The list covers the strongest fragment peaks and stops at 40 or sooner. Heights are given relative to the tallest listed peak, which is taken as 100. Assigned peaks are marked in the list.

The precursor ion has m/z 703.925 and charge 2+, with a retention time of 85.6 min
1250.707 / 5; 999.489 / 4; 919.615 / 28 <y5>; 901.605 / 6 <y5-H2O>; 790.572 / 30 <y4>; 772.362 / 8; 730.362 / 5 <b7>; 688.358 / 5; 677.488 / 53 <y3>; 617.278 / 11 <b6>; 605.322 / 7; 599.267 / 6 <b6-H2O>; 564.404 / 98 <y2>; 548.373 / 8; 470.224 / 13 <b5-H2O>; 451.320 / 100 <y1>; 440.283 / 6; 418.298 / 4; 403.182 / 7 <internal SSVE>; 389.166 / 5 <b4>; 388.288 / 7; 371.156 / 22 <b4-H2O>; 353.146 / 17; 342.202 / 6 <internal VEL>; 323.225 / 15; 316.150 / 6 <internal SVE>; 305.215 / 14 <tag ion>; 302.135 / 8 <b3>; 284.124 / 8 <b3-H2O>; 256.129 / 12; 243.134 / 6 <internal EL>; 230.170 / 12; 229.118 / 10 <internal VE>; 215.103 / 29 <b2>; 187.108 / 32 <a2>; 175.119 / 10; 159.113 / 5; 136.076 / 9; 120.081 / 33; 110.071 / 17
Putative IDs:
1. DVSSVELLLK[+304.2071] (99%)
Molecular formula: C57[13C]7H112N12[15N]2O20; Monoisotopic mass: 1405.8353 Da; Intensity explained: 73%; Backbone bonds with an ion: 8 of 9; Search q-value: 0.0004; Precursor neutral mass: 1405.835 Da; Stretches of unproven order: D1-V2

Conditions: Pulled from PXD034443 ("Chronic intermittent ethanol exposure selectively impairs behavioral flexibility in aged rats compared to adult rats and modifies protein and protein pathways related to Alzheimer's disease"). This one is from Rattus norvegicus. Experimental condition: material: hippocampus; time: young adult (8 weeks old at start); tmt mix: ethanol gavage and water gavage rats; fraction: 21. Protease used: trypsin. MS instrument: Q Exactive HF.